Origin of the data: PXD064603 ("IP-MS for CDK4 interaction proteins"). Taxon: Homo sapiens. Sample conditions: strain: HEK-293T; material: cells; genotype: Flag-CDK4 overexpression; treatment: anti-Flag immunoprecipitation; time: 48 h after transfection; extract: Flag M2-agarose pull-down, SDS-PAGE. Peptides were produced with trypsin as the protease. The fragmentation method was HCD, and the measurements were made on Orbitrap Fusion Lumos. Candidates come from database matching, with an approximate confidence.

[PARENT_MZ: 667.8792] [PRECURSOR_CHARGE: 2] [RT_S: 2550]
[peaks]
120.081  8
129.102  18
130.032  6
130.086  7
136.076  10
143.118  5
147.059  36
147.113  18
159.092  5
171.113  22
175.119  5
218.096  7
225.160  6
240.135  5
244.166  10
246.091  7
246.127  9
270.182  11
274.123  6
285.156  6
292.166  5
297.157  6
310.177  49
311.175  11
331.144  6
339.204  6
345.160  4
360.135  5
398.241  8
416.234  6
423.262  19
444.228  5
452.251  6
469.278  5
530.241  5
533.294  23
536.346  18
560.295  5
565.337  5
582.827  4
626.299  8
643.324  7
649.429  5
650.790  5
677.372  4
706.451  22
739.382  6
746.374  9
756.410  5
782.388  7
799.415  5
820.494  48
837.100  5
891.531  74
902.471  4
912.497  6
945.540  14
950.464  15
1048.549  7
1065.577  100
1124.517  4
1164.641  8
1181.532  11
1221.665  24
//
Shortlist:
  LGVC[Propionamide]ANGLLIYK: 90%
Chemical formula: C61H103N15O16S | Mass error: +0.8 ppm | Bonds covered: 11 of 11 | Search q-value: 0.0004 | Protein's organism: Homo sapiens | Precursor neutral mass: 1333.744 Da | Residues the ladder does not order: none
Peak annotations: 129.102 is y1-H2O, 130.086 is y1-NH3, 136.076 is imm(Y), 143.118 is a2, 147.113 is y1, 171.113 is b2, 218.096 is int C[Propionamide]A-CO, 246.091 is int C[Propionamide]A, 246.127 is int VC[Propionamide]-CO, 270.182 is b3, 274.123 is int VC[Propionamide], 285.156 is int NGL, 292.166 is y2-H2O, 310.177 is y2, 331.144 is int GVC[Propionamide], 345.160 is int VC[Propionamide]A, 360.135 is int C[Propionamide]AN, 398.241 is int NGLL, 416.234 is a4, 423.262 is y3, 444.228 is b4, 533.294 is y9^2, 536.346 is y4, 582.827 is y10^2, 649.429 is y5, 706.451 is y6, 782.388 is b8-NH3, 799.415 is b8, 820.494 is y7, 891.531 is y8, 912.497 is b9, 1048.549 is y9-NH3, 1065.577 is y9, 1164.641 is y10, 1221.665 is y11